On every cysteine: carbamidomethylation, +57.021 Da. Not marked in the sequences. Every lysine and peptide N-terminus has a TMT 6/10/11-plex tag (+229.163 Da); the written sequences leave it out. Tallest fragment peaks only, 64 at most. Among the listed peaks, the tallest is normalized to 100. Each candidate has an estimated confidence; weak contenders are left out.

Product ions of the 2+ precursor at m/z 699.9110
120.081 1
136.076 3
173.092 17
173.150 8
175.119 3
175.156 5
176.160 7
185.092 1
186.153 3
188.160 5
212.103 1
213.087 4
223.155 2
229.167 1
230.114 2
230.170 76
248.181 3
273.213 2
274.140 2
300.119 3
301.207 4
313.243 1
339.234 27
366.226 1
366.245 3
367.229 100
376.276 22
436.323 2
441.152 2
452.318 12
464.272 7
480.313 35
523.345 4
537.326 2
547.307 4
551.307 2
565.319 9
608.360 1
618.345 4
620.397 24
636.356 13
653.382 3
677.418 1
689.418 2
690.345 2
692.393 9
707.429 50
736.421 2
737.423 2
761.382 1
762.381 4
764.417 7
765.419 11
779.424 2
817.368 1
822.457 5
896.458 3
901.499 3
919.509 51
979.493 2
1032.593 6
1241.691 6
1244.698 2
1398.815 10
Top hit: HIPDSPFK, probability 0.99
Formula: C60[13C]8H105N13[15N]2O16
Calculated monoisotopic mass: 1397.8073 Da
Precursor error: +0.1 ppm
Backbone bonds with an ion: 7 of 7
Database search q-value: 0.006
Neutral mass: 1397.807 Da
Order not shown by the fragments: none
Fragment assignments: 120.081 -> imm. F; 185.092 -> int(SP); 213.087 -> int(PD); 230.170 -> whole tag; 300.119 -> int(PDS); 339.234 -> a1; 367.229 -> b1; 376.276 -> y1; 452.318 -> a2; 480.313 -> b2; 523.345 -> y2; 620.397 -> y3; 689.418 -> y4-H2O; 692.393 -> b4; 707.429 -> y4; 779.424 -> b5; 822.457 -> y5; 901.499 -> y6-H2O; 919.509 -> y6; 1032.593 -> y7; 1398.815 -> p

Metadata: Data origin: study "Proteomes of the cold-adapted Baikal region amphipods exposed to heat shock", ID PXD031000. Sample conditions: organism: Eulimnogammarus verrucosus; material: whole body; mixed conditions: heat shock (24.6 °C, 24 h), control 6 °C before and after exposition, pooled reference. Proteins were subjected to digestion with trypsin. These spectra were measured on Q Exactive. Charge deconvolution was applied to those fragments whose charge was readable.